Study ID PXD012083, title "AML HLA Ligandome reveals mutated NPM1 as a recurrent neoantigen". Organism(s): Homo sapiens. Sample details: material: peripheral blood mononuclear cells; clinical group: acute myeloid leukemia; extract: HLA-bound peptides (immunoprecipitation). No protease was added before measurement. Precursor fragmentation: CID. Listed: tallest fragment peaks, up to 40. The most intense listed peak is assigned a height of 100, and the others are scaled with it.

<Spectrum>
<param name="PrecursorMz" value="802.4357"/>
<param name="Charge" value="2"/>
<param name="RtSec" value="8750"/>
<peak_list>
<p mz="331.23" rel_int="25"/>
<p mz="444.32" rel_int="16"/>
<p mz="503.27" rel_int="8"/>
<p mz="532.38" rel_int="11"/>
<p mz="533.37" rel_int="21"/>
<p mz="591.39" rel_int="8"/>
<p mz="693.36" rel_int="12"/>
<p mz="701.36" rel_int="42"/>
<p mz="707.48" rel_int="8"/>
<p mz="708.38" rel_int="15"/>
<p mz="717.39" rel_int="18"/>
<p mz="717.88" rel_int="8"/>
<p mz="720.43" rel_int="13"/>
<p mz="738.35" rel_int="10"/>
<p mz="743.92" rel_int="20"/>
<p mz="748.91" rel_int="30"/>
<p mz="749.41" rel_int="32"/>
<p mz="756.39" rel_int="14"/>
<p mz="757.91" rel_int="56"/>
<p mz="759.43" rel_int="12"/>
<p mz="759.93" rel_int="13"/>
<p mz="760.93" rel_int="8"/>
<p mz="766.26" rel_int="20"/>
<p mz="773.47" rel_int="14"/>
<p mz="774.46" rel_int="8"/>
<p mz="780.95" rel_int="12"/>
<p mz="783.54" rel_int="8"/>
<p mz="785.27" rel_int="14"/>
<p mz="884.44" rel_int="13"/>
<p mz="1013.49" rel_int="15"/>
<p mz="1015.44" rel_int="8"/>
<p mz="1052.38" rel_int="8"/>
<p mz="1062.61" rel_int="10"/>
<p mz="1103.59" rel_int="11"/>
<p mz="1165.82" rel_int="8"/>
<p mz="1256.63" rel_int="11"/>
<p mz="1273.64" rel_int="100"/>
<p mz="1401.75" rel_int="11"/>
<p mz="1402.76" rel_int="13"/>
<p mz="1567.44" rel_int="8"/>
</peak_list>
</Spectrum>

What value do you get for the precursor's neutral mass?
(m/z − 1.00728) × 2 = 1602.857 Da.

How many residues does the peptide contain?
It contains 14 residues.

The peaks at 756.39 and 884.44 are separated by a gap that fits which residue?
The distance between the peaks is 128.05, which fits the residue mass of glutamine (Q), 128.06.

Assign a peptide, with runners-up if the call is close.
AVEQNTLQEFLKLA
Estimated confidence: confident

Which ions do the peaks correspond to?
ion	m/z
y3	331.23
y4	444.32
y5	591.39
y6	720.43
y9	1062.61
y12++	717.39
b7	756.39
b8	884.44
b9	1013.49
b11	1273.64
b12	1401.75
b12++	701.36
b13++	757.91
y12-H2O++	708.38
b11-NH3	1256.63
b13-H2O++	748.91
b13-NH3++	749.41
b12 13C	1402.76

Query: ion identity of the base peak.
m/z 1273.64 represents b11, namely the first 11 residues (AVEQNTLQEFL), charge 1+.

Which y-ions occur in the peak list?
y3, y4, y5, y6, y9 and y12.

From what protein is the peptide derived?
SH3 domain-binding glutamic acid-rich-like protein 3 (SH3BGRL3, Q9H299), residues 80 to 93.

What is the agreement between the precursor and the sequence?
The calculated m/z equals 802.4381; accordingly, the error equals -3.0 ppm.